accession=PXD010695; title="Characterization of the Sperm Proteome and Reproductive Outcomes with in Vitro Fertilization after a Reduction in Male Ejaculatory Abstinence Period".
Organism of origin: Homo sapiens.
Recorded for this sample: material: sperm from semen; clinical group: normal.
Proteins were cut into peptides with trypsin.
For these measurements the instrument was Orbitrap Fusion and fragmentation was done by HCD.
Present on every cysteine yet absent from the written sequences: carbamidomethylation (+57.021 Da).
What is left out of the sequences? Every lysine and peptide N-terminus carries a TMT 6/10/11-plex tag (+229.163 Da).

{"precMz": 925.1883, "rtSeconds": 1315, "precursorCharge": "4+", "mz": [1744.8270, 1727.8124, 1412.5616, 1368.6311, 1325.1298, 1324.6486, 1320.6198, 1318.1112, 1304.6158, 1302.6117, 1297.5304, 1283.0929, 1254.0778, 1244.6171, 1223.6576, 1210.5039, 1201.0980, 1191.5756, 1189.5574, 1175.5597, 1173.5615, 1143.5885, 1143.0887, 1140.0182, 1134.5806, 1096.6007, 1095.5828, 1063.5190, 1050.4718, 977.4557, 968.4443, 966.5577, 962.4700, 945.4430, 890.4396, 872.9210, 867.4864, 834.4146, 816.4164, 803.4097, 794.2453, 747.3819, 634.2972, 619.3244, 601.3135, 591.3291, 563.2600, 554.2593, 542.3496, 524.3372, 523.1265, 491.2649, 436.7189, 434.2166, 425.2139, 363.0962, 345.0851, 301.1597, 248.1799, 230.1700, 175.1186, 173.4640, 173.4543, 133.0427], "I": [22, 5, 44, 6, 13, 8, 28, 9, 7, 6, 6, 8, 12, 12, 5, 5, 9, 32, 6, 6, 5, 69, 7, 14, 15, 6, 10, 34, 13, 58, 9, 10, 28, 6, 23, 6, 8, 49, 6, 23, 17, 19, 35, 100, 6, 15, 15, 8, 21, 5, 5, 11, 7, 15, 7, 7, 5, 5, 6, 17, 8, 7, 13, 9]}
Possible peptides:
* SSSQPSSCCSDPSKPGGNVEGATQSLAEQMR (prob. 0.99)
Modified residues: only the fixed ones | Formula: C142[13C]8H247N43[15N]2O57S3 | Calculated mass: 3696.7184 Da | Protein: Sequestosome-1 (SQSTM1, Q13501) | Taxon: Homo sapiens | Residues the ladder does not order: S1-S3, P5-S6, P12-K14, P15-N18, G21-A22, Q29-M30
Fragment annotation:
619.3244: b4
1143.5885: y20^2+
977.4557: b14^2+
834.4146: y7
1412.5616: b11
634.2972: y5
1063.5190: y9
1191.5756: y11
1320.6198: y12
962.4700: y8
803.4097: b6
890.4396: b7
1744.8270: y17
542.3496: PSK internal
747.3819: y6
230.1700: tag ion
434.2166: y3
563.2600: y4
1134.5806: y20-H2O^2+
591.3291: a4
1140.0182: b18^2+
1050.4718: b8
1244.6171: y22^2+
1254.0778: b20^2+
491.2649: b3
968.4443: b14-H2O^2+
1318.1112: b22^2+
133.0427: imm. C(cam)
1201.0980: y21^2+
175.1186: y1
554.2593: PGGNVE internal
363.0962: CSD internal
425.2139: PGGNV internal
601.3135: b4-H2O
872.9210: y17^2+
1368.6311: b23^2+
1302.6117: y12-H2O
945.4430: y8-NH3
1189.5574: b19^2+
1297.5304: b10
523.1265: CCSD internal
1173.5615: y11-H2O
1210.5039: b9
345.0851: CSD-H2O internal
1727.8124: y17-NH3
524.3372: PSK-H2O internal